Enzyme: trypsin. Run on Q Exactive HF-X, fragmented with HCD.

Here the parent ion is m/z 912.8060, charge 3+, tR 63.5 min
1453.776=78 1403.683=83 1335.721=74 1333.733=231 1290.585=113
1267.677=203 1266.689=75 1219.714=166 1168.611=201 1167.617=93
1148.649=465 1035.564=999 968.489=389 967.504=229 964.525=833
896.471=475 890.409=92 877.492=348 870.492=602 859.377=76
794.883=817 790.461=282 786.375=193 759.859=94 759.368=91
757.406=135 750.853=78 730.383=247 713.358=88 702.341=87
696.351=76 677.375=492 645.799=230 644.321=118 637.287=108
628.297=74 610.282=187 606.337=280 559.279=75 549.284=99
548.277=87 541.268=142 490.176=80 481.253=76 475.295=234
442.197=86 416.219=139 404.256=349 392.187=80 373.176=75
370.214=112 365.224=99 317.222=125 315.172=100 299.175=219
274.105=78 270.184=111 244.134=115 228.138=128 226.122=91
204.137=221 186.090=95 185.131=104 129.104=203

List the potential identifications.
DKATSNIC(cam)SNQALNALASSIAMASLGK 0.99

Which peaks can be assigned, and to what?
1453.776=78 [?] 1403.683=83 [b13] 1335.721=74 [?] 1333.733=231 [y14] 1290.585=113 [b12]
1267.677=203 [?] 1266.689=75 [?] 1219.714=166 [?] 1168.611=201 [?] 1167.617=93 [?]
1148.649=465 [y12] 1035.564=999 [y11] 968.489=389 [?] 967.504=229 [?] 964.525=833 [y10]
896.471=475 [?] 890.409=92 [b8] 877.492=348 [y9] 870.492=602 [?] 859.377=76 [?]
794.883=817 [b15²⁺] 790.461=282 [y8] 786.375=193 [b15-NH3²⁺] 759.859=94 [?] 759.368=91 [b14²⁺]
757.406=135 [?] 750.853=78 [b14-NH3²⁺] 730.383=247 [b7] 713.358=88 [b7-NH3] 702.341=87 [b13²⁺]
696.351=76 [?] 677.375=492 [y7] 645.799=230 [b12²⁺] 644.321=118 [?] 637.287=108 [b12-NH3²⁺]
628.297=74 [?] 610.282=187 [b11²⁺] 606.337=280 [y6] 559.279=75 [?] 549.284=99 [?]
548.277=87 [?] 541.268=142 [?] 490.176=80 [int. C(cam)SNQ] 481.253=76 [?] 475.295=234 [y5]
442.197=86 [?] 416.219=139 [b4] 404.256=349 [y4] 392.187=80 [?] 373.176=75 [?]
370.214=112 [int. ALNA] 365.224=99 [?] 317.222=125 [y3] 315.172=100 [b3] 299.175=219 [int. ALN]
274.105=78 [?] 270.184=111 [?] 244.134=115 [b2] 228.138=128 [int. NI] 226.122=91 [b2-H2O]
204.137=221 [y2] 186.090=95 [int. NA] 185.131=104 [int. AL] 129.104=203 [y1-H2O]
Probably co-isolated: GTDVSVVSIPSFNLFDK [z=2] - b3 274.11, b4 373.18, b6 559.28, y8 967.50, y10 1167.62, y11 1266.69